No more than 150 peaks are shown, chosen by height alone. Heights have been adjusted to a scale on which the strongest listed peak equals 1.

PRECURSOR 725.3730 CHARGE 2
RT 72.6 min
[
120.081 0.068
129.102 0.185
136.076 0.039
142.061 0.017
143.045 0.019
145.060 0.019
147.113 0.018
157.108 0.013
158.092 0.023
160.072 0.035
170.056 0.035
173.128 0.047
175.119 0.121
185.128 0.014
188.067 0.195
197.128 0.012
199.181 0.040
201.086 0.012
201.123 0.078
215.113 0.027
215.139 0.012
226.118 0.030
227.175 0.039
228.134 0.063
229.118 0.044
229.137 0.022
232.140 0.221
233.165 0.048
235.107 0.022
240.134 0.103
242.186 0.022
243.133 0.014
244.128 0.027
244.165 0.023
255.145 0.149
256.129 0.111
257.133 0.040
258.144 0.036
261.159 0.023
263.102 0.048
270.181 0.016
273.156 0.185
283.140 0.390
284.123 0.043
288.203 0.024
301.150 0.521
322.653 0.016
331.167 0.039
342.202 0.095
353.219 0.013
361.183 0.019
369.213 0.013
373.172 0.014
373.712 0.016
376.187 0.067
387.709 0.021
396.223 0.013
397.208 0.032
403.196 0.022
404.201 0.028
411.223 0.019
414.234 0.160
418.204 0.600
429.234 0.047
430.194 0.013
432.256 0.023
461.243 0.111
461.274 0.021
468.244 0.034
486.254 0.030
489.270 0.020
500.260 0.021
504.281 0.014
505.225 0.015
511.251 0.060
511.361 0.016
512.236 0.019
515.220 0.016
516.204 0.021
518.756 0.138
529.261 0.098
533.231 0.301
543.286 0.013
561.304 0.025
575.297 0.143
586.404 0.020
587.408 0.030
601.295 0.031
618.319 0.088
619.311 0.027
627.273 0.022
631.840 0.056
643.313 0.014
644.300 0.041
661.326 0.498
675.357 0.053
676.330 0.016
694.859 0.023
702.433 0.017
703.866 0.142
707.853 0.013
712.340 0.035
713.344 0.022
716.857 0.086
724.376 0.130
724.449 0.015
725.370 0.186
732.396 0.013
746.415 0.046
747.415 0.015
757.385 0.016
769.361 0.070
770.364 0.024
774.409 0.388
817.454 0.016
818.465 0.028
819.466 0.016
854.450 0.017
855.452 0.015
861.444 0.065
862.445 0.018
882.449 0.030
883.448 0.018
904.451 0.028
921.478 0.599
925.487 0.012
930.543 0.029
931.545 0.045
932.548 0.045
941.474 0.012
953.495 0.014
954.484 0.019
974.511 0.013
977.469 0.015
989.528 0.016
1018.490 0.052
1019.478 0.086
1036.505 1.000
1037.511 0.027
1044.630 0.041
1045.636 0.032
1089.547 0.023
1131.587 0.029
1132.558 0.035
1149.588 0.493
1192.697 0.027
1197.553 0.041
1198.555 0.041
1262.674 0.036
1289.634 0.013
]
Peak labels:
120.081 F immonium
157.108 y_1-H2O
158.092 y_1-NH3
160.072 a_2
170.056 b_2-H2O
173.128 internal-SL-CO
175.119 y_1
188.067 b_2
199.181 internal-LL-CO
201.123 internal-SL
215.113 y_2-NH3
227.175 internal-LL
229.118 internal-LD
232.140 y_2
233.165 internal-FL-CO
235.107 internal-DF-CO
242.186 internal-LK
244.128 internal-KD
261.159 internal-FL
263.102 internal-DF
273.156 a_3
283.140 b_3-H2O
301.150 b_3
322.653 y_6-NH3++
331.167 y_6++
342.202 internal-LLD
361.183 y_3
376.187 internal-LDF
387.709 y_7++
396.223 b_4-H2O
414.234 b_4
418.204 y_4
429.234 internal-SLLD
430.194 internal-KDGE
461.243 y_8++
489.270 internal-LLDF
504.281 internal-DFLK
511.251 b_5-H2O
515.220 y_5-H2O
516.204 y_5-NH3
518.756 y_9++
529.261 b_5
533.231 y_5
575.297 y_10++
601.295 b_11-NH3++
631.840 y_11++
643.313 y_6-H2O
644.300 y_6-NH3
661.326 y_6
675.357 y_12++
676.330 b_6
716.857 precursor-NH3++
725.370 precursor++
757.385 y_7-NH3
774.409 y_7
904.451 y_8-NH3
921.478 y_8
1018.490 y_9-H2O
1019.478 y_9-NH3
1036.505 y_9
1037.511 y_9 iso1
1089.547 b_10
1131.587 y_10-H2O
1132.558 y_10-NH3
1149.588 y_10
1262.674 y_11
Sequence: (+43.01)-GSLLDFLKDGEGR
How sure: 99%
Alternatives: none close
Calculated mass: 1448.7260 Da | Bonds covered: 12 of 12 | Species: Homo sapiens | Neutral mass: 1448.731 Da | Order not fixed by the main ion series: none

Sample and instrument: The sample material stems from Homo sapiens. The sample: clinical group: histologically normal; time: adult; material: natural killer cells; extract: basic reversed-phase peptide fractionation; method: basic reversed-phase fractionation, LTQ Orbitrap Elite; fraction: 25. Proteins were cut into peptides with trypsin. Fragmentation type: HCD.